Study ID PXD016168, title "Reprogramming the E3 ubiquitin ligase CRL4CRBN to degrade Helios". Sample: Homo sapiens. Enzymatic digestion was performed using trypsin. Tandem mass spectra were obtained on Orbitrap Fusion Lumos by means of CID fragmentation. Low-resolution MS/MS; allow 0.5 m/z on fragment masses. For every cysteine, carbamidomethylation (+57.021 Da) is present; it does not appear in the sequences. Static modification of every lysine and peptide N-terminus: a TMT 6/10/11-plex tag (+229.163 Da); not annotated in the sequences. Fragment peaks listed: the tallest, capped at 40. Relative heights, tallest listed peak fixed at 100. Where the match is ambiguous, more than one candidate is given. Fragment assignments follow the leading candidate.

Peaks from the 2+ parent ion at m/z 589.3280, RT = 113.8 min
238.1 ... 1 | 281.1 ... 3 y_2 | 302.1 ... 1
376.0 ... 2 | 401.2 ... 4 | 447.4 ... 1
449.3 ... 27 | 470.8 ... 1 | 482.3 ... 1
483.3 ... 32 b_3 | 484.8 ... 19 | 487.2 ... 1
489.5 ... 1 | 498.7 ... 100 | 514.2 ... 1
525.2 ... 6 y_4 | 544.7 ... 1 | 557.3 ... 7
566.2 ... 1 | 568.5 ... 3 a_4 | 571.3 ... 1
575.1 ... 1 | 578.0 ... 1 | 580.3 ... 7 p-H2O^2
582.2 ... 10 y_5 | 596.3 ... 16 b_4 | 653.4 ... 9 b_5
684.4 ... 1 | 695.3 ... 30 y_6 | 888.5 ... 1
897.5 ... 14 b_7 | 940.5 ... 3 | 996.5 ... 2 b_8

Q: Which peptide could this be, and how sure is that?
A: GPVLGPM(+15.99)VY
ID confidence: high